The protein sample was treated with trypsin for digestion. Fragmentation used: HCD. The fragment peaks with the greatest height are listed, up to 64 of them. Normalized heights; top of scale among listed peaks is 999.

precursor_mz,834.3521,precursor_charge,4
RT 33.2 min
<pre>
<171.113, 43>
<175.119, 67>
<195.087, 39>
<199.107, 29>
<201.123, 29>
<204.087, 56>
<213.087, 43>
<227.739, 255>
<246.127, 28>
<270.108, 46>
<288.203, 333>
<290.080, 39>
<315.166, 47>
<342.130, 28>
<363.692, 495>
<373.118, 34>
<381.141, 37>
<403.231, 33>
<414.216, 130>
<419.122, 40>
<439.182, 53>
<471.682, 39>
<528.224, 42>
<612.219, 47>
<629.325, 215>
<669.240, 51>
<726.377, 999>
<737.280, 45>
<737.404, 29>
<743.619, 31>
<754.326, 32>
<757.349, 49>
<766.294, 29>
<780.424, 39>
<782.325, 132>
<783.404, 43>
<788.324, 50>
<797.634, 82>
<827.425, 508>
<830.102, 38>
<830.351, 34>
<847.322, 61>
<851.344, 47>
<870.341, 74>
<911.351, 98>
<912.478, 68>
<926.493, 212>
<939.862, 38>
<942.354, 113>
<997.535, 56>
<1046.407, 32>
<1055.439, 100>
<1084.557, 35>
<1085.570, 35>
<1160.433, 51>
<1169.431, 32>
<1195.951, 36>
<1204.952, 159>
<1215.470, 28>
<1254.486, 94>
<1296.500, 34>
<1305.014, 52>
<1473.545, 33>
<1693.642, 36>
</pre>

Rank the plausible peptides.
GHC[Carbamidomethyl]QEGLC[Carbamidomethyl]IC[Carbamidomethyl]EEGYQGPDC[Carbamidomethyl]SAVTPPEDLR
Confidence in the match: very strong, 99%

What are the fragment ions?
* 171.113 = internal GL
* 175.119 = y1
* 195.087 = b2
* 199.107 = internal TP
* 201.123 = internal VT
* 213.087 = internal PD
* 270.108 = internal GPD
* 288.203 = y2
* 290.080 = internal C[Carbamidomethyl]E
* 315.166 = y5^2
* 342.130 = internal PED
* 363.692 = y6^2
* 373.118 = internal PDC[Carbamidomethyl]
* 403.231 = y3
* 414.216 = y7^2
* 419.122 = internal C[Carbamidomethyl]EE
* 439.182 = internal PPED
* 471.682 = b8^2
* 528.224 = b9^2
* 612.219 = b5
* 629.325 = y5
* 669.240 = b6
* 726.377 = y6
* 737.280 = b12^2
* 754.326 = a7
* 757.349 = y14^2
* 782.325 = b7
* 827.425 = y7
* 830.102 = precursor-17^4
* 830.351 = precursor-17^4 M+1
* 847.322 = b14^2
* 911.351 = b15^2
* 926.493 = y8
* 939.862 = b16^2
* 942.354 = b8
* 997.535 = y9
* 1055.439 = b9
* 1084.557 = y10
* 1160.433 = b20-18^2
* 1169.431 = b20^2
* 1195.951 = b21-18^2
* 1204.952 = b21^2
* 1215.470 = b10
* 1254.486 = b22^2
* 1296.500 = b23-17^2
* 1305.014 = b23^2
* 1473.545 = b12
* 1693.642 = b14